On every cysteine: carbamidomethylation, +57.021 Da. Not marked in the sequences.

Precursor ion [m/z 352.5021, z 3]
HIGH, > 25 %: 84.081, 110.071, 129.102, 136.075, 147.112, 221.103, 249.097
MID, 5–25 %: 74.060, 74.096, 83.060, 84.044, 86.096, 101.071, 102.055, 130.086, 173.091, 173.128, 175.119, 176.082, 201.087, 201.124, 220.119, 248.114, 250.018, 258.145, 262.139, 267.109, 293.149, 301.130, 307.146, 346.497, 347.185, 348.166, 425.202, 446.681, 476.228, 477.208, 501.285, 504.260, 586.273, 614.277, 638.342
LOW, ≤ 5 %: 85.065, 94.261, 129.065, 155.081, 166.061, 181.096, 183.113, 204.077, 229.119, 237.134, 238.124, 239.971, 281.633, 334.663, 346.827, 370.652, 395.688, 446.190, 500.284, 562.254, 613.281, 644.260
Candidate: QHVEHYDK
P(correct): 99%
Other possibilities: none close
PTMs: none
Molecular formula: C46H66N14O15
Calculated mass: 1054.4832 Da
Share of listed intensity explained: 69%
Organism: Mus musculus
Measured neutral mass: 1054.484 Da
Order not shown by the fragments: Q1-H2, V3-E4
Assigned peaks:
| m/z | ion |
|---|---|
| 74.060 | y1^2+ |
| 84.044 | imm E-18 |
| 84.081 | imm K-17 |
| 101.071 | a1 |
| 102.055 | imm E |
| 110.071 | imm H |
| 129.102 | y1-18 |
| 130.086 | y1-17 |
| 136.075 | imm Y |
| 147.112 | y1 |
| 201.124 | VE-28 internal |
| 229.119 | VE internal |
| 237.134 | HV internal |
| 248.114 | b2-18 |
| 249.097 | b2-17 |
| 262.139 | y2 |
| 267.109 | EH internal |
| 281.633 | y4^2+ |
| 301.130 | HY internal |
| 307.146 | b5-18^2+ |
| 346.497 | parent-18^3+ |
| 346.827 | parent-17^3+ |
| 347.185 | b3-18 |
| 348.166 | b3-17 |
| 395.688 | y6^2+ |
| 425.202 | y3 |
| 446.190 | b7-18^2+ |
| 446.681 | b7-17^2+ |
| 476.228 | b4-18 |
| 477.208 | b4-17 |
| 562.254 | y4 |
| 613.281 | b5-18 |

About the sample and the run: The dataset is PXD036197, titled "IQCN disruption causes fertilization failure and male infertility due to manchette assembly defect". Taxonomy: Mus musculus. Sample details: strain: C57BL/6J; material: testis; time: 8 weeks of age; extract: calmodulin immunoprecipitation eluate. The peptides result from digestion with trypsin. MS used: Q Exactive HF. The peak lists were processed by MaxQuant, which moves fragments of known charge to their 1+ m/z.